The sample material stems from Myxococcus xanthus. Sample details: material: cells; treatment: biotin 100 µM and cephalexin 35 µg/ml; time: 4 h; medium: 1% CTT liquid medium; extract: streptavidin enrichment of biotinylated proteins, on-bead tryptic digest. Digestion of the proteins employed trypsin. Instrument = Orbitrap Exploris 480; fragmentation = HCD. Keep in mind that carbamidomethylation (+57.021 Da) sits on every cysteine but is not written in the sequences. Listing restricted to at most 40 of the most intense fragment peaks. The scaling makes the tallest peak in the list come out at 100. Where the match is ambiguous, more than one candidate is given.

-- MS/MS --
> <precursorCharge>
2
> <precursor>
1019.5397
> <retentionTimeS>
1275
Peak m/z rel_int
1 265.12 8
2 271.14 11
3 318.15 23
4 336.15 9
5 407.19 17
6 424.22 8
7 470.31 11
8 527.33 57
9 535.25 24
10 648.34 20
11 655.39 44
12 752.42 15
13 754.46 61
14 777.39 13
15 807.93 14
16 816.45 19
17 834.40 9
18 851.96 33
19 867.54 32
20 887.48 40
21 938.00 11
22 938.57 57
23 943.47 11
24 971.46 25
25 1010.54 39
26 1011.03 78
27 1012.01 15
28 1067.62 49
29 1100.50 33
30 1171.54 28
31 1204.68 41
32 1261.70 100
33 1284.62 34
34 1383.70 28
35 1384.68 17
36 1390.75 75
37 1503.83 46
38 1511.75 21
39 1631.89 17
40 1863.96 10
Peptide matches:
  YTAAQLEGHEAIVQGPVVR | 99%
Elemental formula: C90H144N26O28
Calculated monoisotopic mass: 2037.0643 Da
Error: +0.2 ppm
Matched intensity: 96%
Taxon: Myxococcus xanthus
Neutral mass: 2037.065 Da
Residues the ladder does not order: P16-V18
Fragment annotation: y12 = 1261.70; precursor-NH3^2+ = 1011.03; y13 = 1390.75; y7 = 754.46; y9 = 938.57; y5 = 527.33; y10 = 1067.62; y14 = 1503.83; y6 = 655.39; y11 = 1204.68; y17^2+ = 887.48; precursor-H2O^2+ = 1010.54; b12 = 1284.62; b10 = 1100.50; y16^2+ = 851.96; y8 = 867.54; b13 = 1383.70; b11 = 1171.54; b9 = 971.46; b5 = 535.25; b3-H2O = 318.15; b14 = 1511.75; b6 = 648.34; y15^2+ = 816.45; b4 = 407.19; y15 = 1631.89; y14^2+ = 752.42; y15-NH3^2+ = 807.93; a9 = 943.47; y18^2+ = 938.00; internal AAQ = 271.14; y4 = 470.31; b18 = 1863.96; b8 = 834.40; b3 = 336.15; b2 = 265.12